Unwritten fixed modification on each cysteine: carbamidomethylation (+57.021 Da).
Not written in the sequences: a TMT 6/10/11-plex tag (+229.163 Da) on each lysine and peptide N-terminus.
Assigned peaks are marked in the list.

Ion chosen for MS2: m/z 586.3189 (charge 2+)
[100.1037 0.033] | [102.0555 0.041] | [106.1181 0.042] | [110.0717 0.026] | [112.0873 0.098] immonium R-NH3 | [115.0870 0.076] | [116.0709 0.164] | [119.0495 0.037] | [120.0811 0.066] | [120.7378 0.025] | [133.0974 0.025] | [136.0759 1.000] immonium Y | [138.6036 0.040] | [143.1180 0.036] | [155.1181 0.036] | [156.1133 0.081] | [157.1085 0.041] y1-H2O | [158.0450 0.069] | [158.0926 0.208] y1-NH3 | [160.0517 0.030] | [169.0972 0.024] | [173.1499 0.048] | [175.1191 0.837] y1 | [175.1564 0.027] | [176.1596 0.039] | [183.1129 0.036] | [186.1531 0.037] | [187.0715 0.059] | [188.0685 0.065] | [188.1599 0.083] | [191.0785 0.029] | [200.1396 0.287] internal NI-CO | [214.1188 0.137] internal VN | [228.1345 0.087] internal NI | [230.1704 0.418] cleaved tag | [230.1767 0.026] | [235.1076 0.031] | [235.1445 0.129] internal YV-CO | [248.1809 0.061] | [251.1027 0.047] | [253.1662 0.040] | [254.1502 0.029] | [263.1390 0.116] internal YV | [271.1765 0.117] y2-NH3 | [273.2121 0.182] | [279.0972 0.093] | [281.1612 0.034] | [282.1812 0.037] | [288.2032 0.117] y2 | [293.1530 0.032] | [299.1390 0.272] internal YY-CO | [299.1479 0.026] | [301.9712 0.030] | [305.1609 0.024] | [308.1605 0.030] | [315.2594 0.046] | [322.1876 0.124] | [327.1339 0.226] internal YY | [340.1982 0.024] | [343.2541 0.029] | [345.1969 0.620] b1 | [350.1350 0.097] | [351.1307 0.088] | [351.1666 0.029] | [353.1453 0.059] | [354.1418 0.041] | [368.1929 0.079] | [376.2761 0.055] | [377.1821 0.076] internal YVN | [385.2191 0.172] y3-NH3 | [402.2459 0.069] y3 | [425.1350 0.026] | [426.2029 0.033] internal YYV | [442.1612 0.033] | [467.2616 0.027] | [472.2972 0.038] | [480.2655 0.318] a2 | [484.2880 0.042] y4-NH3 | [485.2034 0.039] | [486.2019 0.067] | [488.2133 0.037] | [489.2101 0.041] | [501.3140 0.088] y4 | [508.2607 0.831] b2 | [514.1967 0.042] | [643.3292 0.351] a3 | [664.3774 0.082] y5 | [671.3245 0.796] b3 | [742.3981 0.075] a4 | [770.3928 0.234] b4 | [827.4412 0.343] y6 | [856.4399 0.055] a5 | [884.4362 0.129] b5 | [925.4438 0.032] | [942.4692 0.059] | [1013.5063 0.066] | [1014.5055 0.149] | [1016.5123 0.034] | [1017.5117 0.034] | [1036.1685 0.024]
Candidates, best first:
1. DYYVNIR: very high, 99%
Modifications: only the fixed ones | Chemical formula: C51[13C]4H83N12[15N]O15 | Precursor error: -0.3 ppm | Cleavages seen: 6 of 6 | Measured neutral mass: 1170.623 Da | Stretches of unproven order: none

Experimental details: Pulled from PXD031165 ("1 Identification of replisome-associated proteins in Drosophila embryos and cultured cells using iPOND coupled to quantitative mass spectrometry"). The sample comes from Drosophila melanogaster. Sample details: material: whole embryos; time: 3-5 h after egg laying (post-MZT); extract: iPOND streptavidin pull-down of EdU-labelled nascent chromatin; multiplexed conditions: EdU pulse and thymidine chase replicates. The proteins had been digested by trypsin. Ions fragmented via HCD.